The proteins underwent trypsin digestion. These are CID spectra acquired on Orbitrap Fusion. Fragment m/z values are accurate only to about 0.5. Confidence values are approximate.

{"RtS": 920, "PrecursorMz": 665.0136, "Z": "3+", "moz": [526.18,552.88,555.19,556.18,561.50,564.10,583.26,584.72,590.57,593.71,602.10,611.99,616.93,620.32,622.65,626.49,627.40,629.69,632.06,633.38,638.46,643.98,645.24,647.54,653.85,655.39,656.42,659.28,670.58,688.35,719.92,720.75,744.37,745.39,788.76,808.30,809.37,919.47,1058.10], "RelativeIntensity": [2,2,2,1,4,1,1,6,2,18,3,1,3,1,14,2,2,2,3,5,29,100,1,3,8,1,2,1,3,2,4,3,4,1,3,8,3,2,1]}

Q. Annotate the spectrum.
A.
ion	m/z
y5	808.30
y9++	719.92
b4	555.19
b8++	593.71
b4 iso1	556.18

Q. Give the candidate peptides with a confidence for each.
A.
#1 [Acetyl]-M[Oxidation]NNHVSSK[TMT6plex]PSTM[Oxidation]K[TMT6plex] | near certain